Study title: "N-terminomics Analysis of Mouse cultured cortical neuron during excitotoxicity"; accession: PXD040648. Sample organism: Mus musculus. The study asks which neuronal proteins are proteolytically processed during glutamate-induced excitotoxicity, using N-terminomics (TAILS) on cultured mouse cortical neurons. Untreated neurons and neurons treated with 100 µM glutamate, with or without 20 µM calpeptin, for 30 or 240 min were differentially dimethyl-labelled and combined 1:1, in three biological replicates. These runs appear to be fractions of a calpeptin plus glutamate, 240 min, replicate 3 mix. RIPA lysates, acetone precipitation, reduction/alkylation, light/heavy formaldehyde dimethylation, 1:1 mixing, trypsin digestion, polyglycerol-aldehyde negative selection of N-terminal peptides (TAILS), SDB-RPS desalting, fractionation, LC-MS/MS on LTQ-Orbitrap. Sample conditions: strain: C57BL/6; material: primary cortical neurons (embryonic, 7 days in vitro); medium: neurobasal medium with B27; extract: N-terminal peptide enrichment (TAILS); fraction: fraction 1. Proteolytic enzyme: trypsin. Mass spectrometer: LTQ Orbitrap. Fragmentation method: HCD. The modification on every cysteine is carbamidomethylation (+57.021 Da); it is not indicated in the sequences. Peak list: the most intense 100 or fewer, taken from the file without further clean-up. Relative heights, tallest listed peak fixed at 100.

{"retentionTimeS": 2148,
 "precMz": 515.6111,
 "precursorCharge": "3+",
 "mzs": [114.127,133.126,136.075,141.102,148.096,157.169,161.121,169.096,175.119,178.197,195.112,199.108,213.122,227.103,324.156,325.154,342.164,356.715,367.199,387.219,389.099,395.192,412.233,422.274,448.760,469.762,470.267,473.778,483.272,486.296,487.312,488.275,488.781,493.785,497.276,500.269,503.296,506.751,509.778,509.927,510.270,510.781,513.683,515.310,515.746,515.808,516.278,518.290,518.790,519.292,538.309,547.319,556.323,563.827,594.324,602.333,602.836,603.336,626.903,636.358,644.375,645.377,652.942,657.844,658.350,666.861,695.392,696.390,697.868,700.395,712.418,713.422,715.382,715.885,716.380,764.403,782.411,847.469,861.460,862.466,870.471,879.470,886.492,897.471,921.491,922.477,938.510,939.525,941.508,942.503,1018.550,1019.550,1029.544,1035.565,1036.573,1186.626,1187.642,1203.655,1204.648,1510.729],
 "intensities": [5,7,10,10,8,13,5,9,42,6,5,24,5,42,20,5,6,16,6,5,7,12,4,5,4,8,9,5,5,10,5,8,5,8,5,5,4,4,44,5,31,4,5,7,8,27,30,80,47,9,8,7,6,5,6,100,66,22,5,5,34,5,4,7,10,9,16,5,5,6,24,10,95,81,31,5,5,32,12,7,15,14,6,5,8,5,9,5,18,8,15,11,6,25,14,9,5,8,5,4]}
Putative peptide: (+28.03)-SPEPAPPEPQGVRR
Probability correct: 0.90
Theoretical neutral mass: 1543.8107 Da | Error: +0.5 ppm | Intensity explained: 66% | Bonds covered: 8 of 13 | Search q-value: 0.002 | From protein: LON peptidase N-terminal domain and ring finger 2 (Lonrf2, F6ZE64)
Peaks accounted for:
175.119 y1
487.312 y4
712.418 y6
356.715 y6++
938.510 y8
469.762 y8++
1035.565 y9
518.290 y9++
1203.655 y11
602.333 y11++
666.861 y12++
715.382 y13++
213.122 b2
342.164 b3
695.392 y6-NH3
412.233 y7-H2O++
921.491 y8-NH3
1018.550 y9-NH3
509.778 y9-NH3++
1186.626 y11-NH3
657.844 y12-H2O++
658.350 y12-NH3++
195.112 b2-H2O
324.156 b3-H2O
509.927 p-NH3+++
141.102 int PA-CO
169.096 int PA
199.108 int PE-CO
227.103 int PE
395.192 int PEPA
538.309 int PQGVR
470.267 y8++ isotope
518.790 y9++ isotope
519.292 y9++ 2nd isotope
602.836 y11++ isotope
603.336 y11++ 2nd isotope
696.390 y6-NH3 isotope
713.422 y6 isotope
715.885 y13++ isotope
716.380 y13++ 2nd isotope
1019.550 y9-NH3 isotope
1036.573 y9 isotope
1204.648 y11 isotope